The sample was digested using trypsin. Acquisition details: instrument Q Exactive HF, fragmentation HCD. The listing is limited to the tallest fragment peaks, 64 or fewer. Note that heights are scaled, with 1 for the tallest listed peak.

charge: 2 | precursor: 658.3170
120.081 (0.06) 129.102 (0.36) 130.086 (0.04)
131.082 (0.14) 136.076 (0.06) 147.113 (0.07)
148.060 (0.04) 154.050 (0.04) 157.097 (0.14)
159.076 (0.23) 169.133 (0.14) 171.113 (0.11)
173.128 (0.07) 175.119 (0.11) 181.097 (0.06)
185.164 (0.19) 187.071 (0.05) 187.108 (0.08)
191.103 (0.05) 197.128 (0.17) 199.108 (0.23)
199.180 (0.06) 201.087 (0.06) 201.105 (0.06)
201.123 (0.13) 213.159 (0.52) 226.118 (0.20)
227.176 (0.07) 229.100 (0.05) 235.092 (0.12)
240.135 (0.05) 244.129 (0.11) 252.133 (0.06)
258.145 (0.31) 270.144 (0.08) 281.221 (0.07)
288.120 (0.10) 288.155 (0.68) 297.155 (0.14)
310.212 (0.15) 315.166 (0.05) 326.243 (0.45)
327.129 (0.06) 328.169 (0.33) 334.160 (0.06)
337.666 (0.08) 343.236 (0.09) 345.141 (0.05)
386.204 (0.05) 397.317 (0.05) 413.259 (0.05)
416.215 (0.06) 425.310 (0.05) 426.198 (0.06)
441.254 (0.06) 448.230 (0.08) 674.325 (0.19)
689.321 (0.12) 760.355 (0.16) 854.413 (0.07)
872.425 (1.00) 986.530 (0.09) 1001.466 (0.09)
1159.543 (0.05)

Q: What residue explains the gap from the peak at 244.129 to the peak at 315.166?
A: The two peaks differ by 71.037; this matches alanine (A), residue mass 71.037.

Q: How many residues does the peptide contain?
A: 12 residues long.

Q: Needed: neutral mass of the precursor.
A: Neutral mass = 2 × (m/z − 1.00728) = 1314.619 Da.

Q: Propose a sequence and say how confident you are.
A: GVSAEPTPESWR [almost certain]

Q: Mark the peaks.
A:
y1+	175.119
y3+	448.230
y5+	674.325
y7+	872.425
y8+	1001.466
y10+	1159.543
b2+	157.097
b3+	244.129
b4+	315.166
y7-H2O+	854.413
b3-H2O+	226.118
b4-H2O+	297.155
b5-H2O+	426.198
a2+	129.102
internal VSA-H2O	240.135
internal VSA	258.145
internal SAE	288.120

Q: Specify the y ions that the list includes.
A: y1, y3, y5, y7, y8 and y10.

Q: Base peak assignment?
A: Identity of m/z 872.425: y7+ - the last 7 residues (PTPESWR), charge 1+.

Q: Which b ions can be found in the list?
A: b2, b3 and b4.

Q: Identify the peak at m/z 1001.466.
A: m/z 1001.466 is labelled y8+, which refers to the last 8 residues (EPTPESWR), charge 1+.